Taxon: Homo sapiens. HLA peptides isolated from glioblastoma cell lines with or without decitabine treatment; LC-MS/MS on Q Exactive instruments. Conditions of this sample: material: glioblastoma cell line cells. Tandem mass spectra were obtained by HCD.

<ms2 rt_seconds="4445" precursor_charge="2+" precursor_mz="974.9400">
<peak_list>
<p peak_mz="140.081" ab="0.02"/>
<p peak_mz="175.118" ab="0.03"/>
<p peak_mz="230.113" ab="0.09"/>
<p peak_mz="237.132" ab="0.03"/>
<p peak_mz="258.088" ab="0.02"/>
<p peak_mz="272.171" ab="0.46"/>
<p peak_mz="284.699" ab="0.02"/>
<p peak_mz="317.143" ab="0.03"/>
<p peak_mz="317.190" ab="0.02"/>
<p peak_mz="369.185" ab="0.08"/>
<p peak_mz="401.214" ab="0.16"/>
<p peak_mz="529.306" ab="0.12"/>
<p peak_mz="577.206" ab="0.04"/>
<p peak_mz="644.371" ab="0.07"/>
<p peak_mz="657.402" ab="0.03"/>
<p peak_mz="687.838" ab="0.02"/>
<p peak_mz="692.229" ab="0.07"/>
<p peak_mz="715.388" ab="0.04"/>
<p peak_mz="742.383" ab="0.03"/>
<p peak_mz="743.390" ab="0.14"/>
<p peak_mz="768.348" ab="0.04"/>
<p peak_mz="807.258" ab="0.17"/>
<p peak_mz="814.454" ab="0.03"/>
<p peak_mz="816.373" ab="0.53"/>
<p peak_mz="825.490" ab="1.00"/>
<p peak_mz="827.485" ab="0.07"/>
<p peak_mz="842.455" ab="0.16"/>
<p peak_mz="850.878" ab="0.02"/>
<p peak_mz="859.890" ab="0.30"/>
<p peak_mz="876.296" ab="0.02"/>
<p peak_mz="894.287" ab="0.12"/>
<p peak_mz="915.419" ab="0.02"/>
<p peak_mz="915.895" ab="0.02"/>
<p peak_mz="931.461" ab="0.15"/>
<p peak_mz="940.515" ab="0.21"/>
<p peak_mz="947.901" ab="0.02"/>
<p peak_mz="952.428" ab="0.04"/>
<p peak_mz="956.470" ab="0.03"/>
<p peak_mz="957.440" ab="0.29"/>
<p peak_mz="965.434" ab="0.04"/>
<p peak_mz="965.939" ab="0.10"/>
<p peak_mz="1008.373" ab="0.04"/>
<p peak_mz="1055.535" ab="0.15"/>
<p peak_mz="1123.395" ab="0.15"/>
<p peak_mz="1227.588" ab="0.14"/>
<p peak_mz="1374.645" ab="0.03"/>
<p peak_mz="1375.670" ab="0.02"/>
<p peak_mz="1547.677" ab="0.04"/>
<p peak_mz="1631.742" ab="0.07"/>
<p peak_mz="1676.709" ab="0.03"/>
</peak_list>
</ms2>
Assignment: TQSPC[Carbamidomethyl]FGDDDPAKKEPR isolated at M+1
Reliability: very likely
Molecular formula: C81H126N24O30S; Theoretical neutral mass: 1946.8792 Da; Share of listed intensity explained: 70%; Protein's organism: Homo sapiens; Neutral mass: 1947.865 Da (M+1 peak)
Annotated peaks: y1 = 175.12, b2 = 230.11, int. PC[Carbamidomethyl] = 258.09, y2 = 272.17, b3 = 317.14, y3 = 401.21, y4 = 529.31, int. PC[Carbamidomethyl]FGD = 577.21, y5 = 657.40, y12++ = 687.84, int. PC[Carbamidomethyl]FGDD = 692.23, y14++ = 816.37, y7 = 825.49, y15-H2O++ = 850.88, y15++ = 859.89, y8 = 940.52, parent-H2O++ = 965.43, parent-NH3++ = 965.94, b9 = 1008.37, y9 = 1055.54, b10 = 1123.40, y11 = 1227.59, y12 = 1374.65, b14 = 1547.68, y14 = 1631.74, b15 = 1676.71